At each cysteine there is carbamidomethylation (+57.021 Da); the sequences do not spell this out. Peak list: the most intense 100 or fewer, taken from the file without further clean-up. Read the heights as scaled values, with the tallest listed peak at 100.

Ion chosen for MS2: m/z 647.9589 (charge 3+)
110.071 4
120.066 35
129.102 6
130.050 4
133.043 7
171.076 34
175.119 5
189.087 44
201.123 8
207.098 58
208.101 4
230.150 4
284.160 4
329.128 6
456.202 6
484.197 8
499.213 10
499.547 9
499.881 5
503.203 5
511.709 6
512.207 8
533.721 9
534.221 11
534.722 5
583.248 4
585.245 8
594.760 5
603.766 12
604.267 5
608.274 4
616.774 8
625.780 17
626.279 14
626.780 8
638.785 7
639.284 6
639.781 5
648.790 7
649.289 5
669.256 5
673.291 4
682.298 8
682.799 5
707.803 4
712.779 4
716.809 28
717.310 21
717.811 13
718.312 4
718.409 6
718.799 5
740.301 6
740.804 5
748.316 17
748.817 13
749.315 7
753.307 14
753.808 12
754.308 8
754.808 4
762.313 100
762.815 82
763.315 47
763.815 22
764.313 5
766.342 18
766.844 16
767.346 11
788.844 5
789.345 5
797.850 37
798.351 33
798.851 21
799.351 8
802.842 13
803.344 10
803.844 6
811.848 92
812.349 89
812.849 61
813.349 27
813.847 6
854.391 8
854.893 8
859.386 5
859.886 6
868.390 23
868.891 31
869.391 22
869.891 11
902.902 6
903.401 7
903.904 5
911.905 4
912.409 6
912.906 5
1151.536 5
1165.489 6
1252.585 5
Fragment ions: 110.071 = imm. H; 120.066 = y1; 133.043 = imm. C(cam); 189.087 = y2-H2O; 201.123 = internal-IS; 207.098 = y2; 208.101 = y2 isotope; 329.128 = b3-H2O; 456.202 = a4; 484.197 = b4; 583.248 = b9^2+; 585.245 = b5; 673.291 = b11-H2O^2+; 682.298 = b11^2+; 682.799 = b11^2+ isotope; 753.307 = b12-H2O^2+; 753.808 = b12-H2O^2+ isotope; 754.308 = b12-H2O^2+ 2nd isotope; 754.808 = b12-H2O^2+ 3rd isotope; 762.313 = b12^2+; 762.815 = b12^2+ isotope; 763.315 = b12^2+ 2nd isotope; 763.815 = b12^2+ 3rd isotope; 802.842 = b13-H2O^2+; 803.344 = b13-H2O^2+ isotope; 803.844 = b13-H2O^2+ 2nd isotope; 811.848 = b13^2+; 812.349 = b13^2+ isotope; 812.849 = b13^2+ 2nd isotope; 813.349 = b13^2+ 3rd isotope; 859.386 = b14-H2O^2+; 859.886 = b14-H2O^2+ isotope; 868.390 = b14^2+; 868.891 = b14^2+ isotope; 869.391 = b14^2+ 2nd isotope; 869.891 = b14^2+ 3rd isotope; 902.902 = b15-H2O^2+; 903.401 = b15-H2O^2+ isotope; 903.904 = b15-H2O^2+ 2nd isotope; 911.905 = b15^2+; 912.409 = b15^2+ isotope; 912.906 = b15^2+ 2nd isotope; 1165.489 = b9
Best match: VSCHTTCYRPTCVIST (99%)
Mods: only the fixed ones
Molecular formula: C79H128N24O27S3
Calculated mass: 1940.8543 Da
Bonds covered: 8 of 15
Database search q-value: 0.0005
Precursor neutral mass: 1940.855 Da
Order taken from the database: V1-H4, T6-R9, P10-T11

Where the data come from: The sample comes from Homo sapiens. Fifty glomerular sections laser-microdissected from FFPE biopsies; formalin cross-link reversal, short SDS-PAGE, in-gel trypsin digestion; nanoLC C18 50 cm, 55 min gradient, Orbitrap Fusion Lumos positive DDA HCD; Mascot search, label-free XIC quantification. Sample conditions: material: laser-microdissected glomeruli from FFPE kidney allograft biopsy. enzyme=trypsin. Spectrometer: Orbitrap Fusion Lumos.